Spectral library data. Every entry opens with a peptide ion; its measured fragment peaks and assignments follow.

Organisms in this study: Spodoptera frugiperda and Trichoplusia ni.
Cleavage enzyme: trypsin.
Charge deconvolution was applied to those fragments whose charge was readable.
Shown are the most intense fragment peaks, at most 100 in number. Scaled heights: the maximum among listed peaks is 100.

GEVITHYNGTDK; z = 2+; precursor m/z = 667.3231
110.072 22 imm. H
124.040 3
129.102 27 y1-H2O+
130.086 21 y1-NH3+
136.076 6 imm. Y
141.066 18
147.113 26 y1+
159.076 33 a2+
166.061 1
167.093 2
170.045 2
175.119 3
185.165 17 int(VI-CO)
187.071 100 b2+
187.144 4 int(IT-CO)
195.088 5
197.129 1 int(IT-H2O)
201.123 3 int(EV-CO)
209.091 2
211.120 3 int(TH-CO)
213.160 6 int(VI)
215.139 8 int(IT)
221.104 2 int(TH-H2O)
222.087 3
226.119 6
229.118 3 int(EV)
239.114 20 int(TH)
241.118 4
243.097 1
244.129 4 y2-H2O+
245.112 2 y2-NH3+
258.145 16 a3+
262.140 19 y2+
273.136 4 int(HY-CO)
278.114 3 int(YN)
286.140 69 b3+
288.119 4
296.196 2 int(VIT-H2O)
301.129 9 int(HY)
314.207 3 int(VIT)
334.187 3 int(ITH-H2O)
342.164 2
352.198 6 int(ITH)
363.187 4 y3+
369.176 2
371.229 3 a4+
387.187 3
397.161 4
399.224 3 b4+
402.176 9 int(THY)
415.173 3 int(HYN)
420.209 10 y4+
451.266 2 int(VITH)
471.293 2
472.196 1 int(HYNG)
491.262 1
499.215 2
500.273 2 b5+
515.262 2 int(ITHY)
515.749 2 y9-H2O++
516.231 4
517.226 6 y5-NH3+
534.252 22 y5+
551.208 3
555.231 2
573.241 3
574.298 4
574.792 2
591.325 1
609.336 3 a6+
637.331 3 b6+
656.275 2
662.277 2
674.289 2
679.304 3 y6-H2O+
680.292 5 y6-NH3+
688.266 6
697.315 34 y6+
706.279 2
789.314 6
800.395 3 b7+
807.326 2
816.361 5 y7-H2O+
817.352 3 y7-NH3+
834.374 45 y7+
882.372 2
891.394 3
900.387 2
902.400 3
917.405 13 y8-H2O+
935.421 53 y8+
1030.489 4 y9-H2O+
1048.506 21 y9+
1129.565 3 y10-H2O+
1147.573 4 y10+
1187.535 2 b11+
1236.630 2
1257.601 2
1316.613 2
1332.621 5
Conf.: near certain, 99%

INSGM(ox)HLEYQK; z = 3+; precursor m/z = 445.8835
110.072 100 imm. H
115.087 4
116.071 22
120.081 6
129.066 5
129.102 79 y1-H2O+
130.086 40 y1-NH3+
136.076 32 imm. Y
141.102 7
143.081 16
147.113 54 y1+
155.118 4
157.061 6
157.134 3
161.092 11
173.129 6
174.087 11
175.119 5
181.096 7
183.113 21
183.149 6
189.087 7
195.075 4
199.050 5
200.139 7 a2+
202.082 14
209.104 7
211.108 10 b2-NH3+
218.150 9
220.119 7
221.103 16
223.156 4
225.098 4
228.134 11 b2+
239.150 5
240.134 12
248.114 8
249.098 17
251.150 10
257.161 11 y2-H2O+
258.145 23 y2-NH3+
275.103 4
275.171 9 y2+
292.129 11
326.171 3
355.208 11
367.172 4
380.194 5 int(HLE)
403.201 4
429.154 3 int(SGM(ox)H)
438.236 19 y3+
450.732 4
454.203 4
478.240 5
479.250 6
526.172 3
542.242 9
549.267 5 y4-H2O+
554.758 11 y9++
555.250 4
555.333 4
567.278 19 y4+
575.255 5
584.242 5
592.278 4
607.280 7
611.258 4
611.779 4 y10++
639.254 4 b6-NH3+
656.276 4 b6+
663.344 8
670.354 6
671.276 11
680.361 20 y5+
704.298 7
721.323 6
768.299 9
770.346 4
783.418 5
785.319 7
800.396 6 y6-NH3+
817.423 36 y6+
834.338 5
863.494 5
867.366 4
880.491 27
884.391 7
957.482 6 y8-CH4SO+
1021.479 7 y8+
1027.482 9
1036.481 7
1044.513 21 y9-CH4SO+
1100.474 4
1106.476 4
1124.503 8
1127.571 3
1141.528 23
1158.555 11 y10-CH4SO+
1187.493 5
1205.528 11 y10-NH3+
Conf.: near certain, 99%

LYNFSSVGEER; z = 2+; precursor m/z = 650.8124
110.072 40
112.087 2 imm. R-NH3
115.087 2
120.081 34 imm. F
129.066 2
129.102 18
130.065 2
130.086 9
131.118 5
133.043 8
136.076 100 imm. Y
143.118 4
147.113 16
156.076 2
157.133 2
158.092 6 y1-NH3+
169.097 2
169.134 4
171.113 2
175.087 4
175.119 38 y1+
183.055 3
183.113 2
183.149 2
185.165 7
186.088 3
186.124 3
187.072 3 int(GE)
197.129 3
199.181 3
201.123 3
204.135 3
213.160 3
217.098 6
217.134 9
223.155 10
228.135 2
229.117 2
233.093 3
234.124 16 int(NF-CO)
240.134 3
244.165 2
245.092 4
245.128 10
246.126 10
248.070 3
249.160 63 a2+
251.150 10
260.197 10
262.118 18 int(NF)
274.122 10
277.155 24 b2+
278.114 47 int(YN)
304.161 21 y2+
314.149 5
316.176 4
355.160 2
364.150 3
371.240 7
372.242 11
373.284 2
377.162 4
391.196 27 b3+
405.159 22
406.217 3
433.207 2 y3+
434.240 3
436.238 4
451.269 3
473.198 4 y4-NH3+
490.226 16 y4+
517.200 2
537.267 2
559.320 2
572.268 3 y5-NH3+
585.336 11
586.339 70
589.295 9 y5+
633.322 6
676.326 23 y6+
721.356 2
745.342 2 y7-H2O+
746.331 2 y7-NH3+
749.339 2
763.357 52 y7+
798.340 4
822.427 2
833.421 2
892.409 4 y8-H2O+
910.426 36 y8+
920.411 2
921.399 2
928.522 2
937.460 2
989.428 2
1007.446 7 y9-NH3+
1008.468 6
1024.469 61 y9+
1169.510 3
1187.531 9 y10+
Conf.: near certain, 99%